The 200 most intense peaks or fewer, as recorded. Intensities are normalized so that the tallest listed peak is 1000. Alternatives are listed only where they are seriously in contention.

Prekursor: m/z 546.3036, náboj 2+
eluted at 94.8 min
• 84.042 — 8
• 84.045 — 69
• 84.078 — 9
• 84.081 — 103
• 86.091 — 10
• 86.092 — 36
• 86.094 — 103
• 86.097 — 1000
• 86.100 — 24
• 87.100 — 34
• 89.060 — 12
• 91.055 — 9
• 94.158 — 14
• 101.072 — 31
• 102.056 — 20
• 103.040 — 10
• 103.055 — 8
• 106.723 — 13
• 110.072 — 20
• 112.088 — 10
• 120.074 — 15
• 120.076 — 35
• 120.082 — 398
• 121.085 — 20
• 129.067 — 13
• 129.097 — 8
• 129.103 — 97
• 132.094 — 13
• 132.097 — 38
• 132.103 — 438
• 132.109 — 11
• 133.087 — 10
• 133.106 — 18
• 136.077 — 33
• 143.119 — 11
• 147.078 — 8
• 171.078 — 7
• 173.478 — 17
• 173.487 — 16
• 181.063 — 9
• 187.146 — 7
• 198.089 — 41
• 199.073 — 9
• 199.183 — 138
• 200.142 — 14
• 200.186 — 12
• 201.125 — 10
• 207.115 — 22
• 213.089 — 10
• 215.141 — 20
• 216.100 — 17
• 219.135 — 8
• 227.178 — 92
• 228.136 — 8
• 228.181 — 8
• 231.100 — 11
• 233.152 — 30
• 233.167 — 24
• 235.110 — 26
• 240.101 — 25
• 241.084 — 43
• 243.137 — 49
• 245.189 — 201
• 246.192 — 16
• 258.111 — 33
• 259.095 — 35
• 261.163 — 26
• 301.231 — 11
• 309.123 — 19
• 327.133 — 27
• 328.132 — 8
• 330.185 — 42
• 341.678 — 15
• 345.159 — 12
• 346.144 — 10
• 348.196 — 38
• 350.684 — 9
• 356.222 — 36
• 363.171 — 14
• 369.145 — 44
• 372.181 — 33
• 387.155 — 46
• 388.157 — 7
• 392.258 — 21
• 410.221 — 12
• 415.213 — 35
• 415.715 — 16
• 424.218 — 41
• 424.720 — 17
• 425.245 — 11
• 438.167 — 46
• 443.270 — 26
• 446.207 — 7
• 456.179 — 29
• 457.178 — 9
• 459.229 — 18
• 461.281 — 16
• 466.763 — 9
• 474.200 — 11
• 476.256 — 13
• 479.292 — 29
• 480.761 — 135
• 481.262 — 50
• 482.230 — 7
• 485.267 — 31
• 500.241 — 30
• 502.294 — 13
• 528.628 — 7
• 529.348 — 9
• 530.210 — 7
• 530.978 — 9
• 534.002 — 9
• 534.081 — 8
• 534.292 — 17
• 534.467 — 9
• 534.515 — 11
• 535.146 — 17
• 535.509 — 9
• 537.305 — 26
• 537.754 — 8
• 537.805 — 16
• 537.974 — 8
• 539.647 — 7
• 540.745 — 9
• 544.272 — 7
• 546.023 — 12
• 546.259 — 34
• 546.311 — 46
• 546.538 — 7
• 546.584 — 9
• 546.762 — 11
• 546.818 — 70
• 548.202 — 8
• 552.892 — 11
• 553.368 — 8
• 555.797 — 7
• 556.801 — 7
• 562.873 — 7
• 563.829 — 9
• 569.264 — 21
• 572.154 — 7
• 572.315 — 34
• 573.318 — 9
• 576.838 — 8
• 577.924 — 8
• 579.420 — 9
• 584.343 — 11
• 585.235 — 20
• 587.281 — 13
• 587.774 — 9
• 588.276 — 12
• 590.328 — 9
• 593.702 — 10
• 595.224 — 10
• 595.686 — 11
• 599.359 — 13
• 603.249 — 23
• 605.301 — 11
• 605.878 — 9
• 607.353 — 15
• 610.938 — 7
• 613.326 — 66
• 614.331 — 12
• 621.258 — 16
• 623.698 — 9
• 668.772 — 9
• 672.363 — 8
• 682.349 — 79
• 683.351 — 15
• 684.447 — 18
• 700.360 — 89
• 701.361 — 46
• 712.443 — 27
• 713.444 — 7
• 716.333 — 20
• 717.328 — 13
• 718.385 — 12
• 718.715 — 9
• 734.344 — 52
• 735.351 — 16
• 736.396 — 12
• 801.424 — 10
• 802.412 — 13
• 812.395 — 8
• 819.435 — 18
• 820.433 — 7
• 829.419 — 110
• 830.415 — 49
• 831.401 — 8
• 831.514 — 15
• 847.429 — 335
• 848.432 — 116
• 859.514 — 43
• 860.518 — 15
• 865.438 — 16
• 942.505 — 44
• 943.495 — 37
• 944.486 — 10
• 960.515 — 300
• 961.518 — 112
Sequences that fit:
  IIEEQSFLL: 95%
Modifications: none; Formula: C51H82N10O16; Theoretical neutral mass: 1090.5910 Da; Bond coverage: 7 of 8; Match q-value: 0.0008; Organism: Homo sapiens
Fragment ions: 86.097 (Imm-L/I); 132.103 (y1); 120.082 (Imm-F); 847.429 (b7); 960.515 (b8); 245.189 (y2); 199.183 (a2); 848.432 (b7 isotope); 961.518 (b8 isotope); 829.419 (b7-H2O); 227.178 (b2); 700.360 (b6); 682.349 (b6-H2O); 84.045 (Imm-E-H2O); 613.326 (b5); 243.137 (internal-IE); 830.415 (b7-H2O isotope); 546.311 (parent(2+)); 701.361 (b6 isotope); 387.155 (internal-EEQ); 369.145 (internal-EEQ-H2O); 942.505 (b8-H2O); 241.084 (internal-EE-H2O); 330.185 (internal-SFL-H2O); 198.089 (internal-QS-H2O); 348.196 (internal-SFL); 943.495 (b8-NH3); 356.222 (b3); 259.095 (internal-EE); 87.100 (Imm-L/I isotope); 258.111 (internal-EQ); 372.181 (internal-IEE); 485.267 (b4); 101.072 (Imm-Q); 500.241 (internal-IEEQ); 479.292 (y4); 235.110 (internal-SF); 261.163 (internal-FL); 537.305 (parent-H2O(2+)); 240.101 (internal-EQ-H2O); 233.167 (internal-FL-CO); 207.115 (internal-SF-CO); 392.258 (y3); 121.085 (Imm-F isotope); 102.056 (Imm-E); 215.141 (internal-IE-CO); 819.435 (a7); 133.106 (y1 isotope); 216.100 (internal-QS); 246.192 (y2 isotope); 461.281 (y4-H2O); 537.805 (parent-H2O(2+) isotope); 865.438 (y7); 607.353 (y5); 683.351 (b6-H2O isotope); 363.171 (internal-QSF); 476.256 (internal-QSFL); 736.396 (y6); 718.385 (y6-H2O); 614.331 (b5 isotope); 200.186 (a2 isotope); 345.159 (internal-QSF-H2O); 231.100 (internal-EE-CO); 590.328 (y5-NH3); 228.181 (b2 isotope); 672.363 (a6); 820.433 (a7 isotope); 388.157 (internal-EEQ isotope)

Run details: This one is from Homo sapiens. Experimental condition: run type: fraction series; strain: SK-N-MC expressing HLA-A*02:01; material: cells; health: Ewing sarcoma; treatment: interferon gamma; dose: 100 IU/mL; time: 24 h; extract: HLA class I peptides (bb7.2 immunoprecipitation); fraction: 10. Keep in mind that nobody digested this sample with a protease before measuring it. Fragmentation was carried out by HCD, with Orbitrap Fusion as the instrument.